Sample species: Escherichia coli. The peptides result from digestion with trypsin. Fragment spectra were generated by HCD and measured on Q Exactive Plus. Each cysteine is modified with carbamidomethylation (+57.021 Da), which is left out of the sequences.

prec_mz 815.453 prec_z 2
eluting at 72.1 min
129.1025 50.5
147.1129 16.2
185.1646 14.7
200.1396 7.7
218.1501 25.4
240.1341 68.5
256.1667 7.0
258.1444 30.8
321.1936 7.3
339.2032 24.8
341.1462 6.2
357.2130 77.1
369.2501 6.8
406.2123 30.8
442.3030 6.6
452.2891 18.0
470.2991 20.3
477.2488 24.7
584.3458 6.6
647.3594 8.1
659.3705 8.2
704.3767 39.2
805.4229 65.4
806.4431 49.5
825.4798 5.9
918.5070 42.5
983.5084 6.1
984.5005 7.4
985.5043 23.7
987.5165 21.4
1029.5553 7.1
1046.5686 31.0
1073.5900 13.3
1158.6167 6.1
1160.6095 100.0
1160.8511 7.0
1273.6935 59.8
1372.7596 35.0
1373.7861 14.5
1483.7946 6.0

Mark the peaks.
147.1129 y1 +K
218.1501 y2 +A
406.2123 y4 +GM
477.2488 y5 +A
647.3594 y7 +GL
704.3767 y8 +G
805.4229 y9 +T
918.5070 y10 +L
1046.5686 y11 +Q
1160.6095 y12 +N
1273.6935 y13 +I
1372.7596 y14 +V
258.1444 b2 +EK
357.2130 b3 +V
470.2991 b4 +I
584.3458 b5 +N
825.4798 b7 +QL
1483.7946 b15
129.1025 y1-H2O
200.1396 y2-H2O
240.1341 b2-H2O
339.2032 b3-H2O
452.2891 b4-H2O
442.3030 a4
806.4431 prec-H2O++

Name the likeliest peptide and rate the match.
1. EKVINQLTGGLAGMAK - very high, 99%

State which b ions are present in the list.
b2, b3, b4, b5, b7 and b15.

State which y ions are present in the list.
y1, y2, y4, y5, y7, y8, y9, y10, y11, y12, y13 and y14.

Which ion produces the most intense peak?
It is y12 at m/z 1160.6095: the last 12 residues (NQLTGGLAGMAK), charge 1+.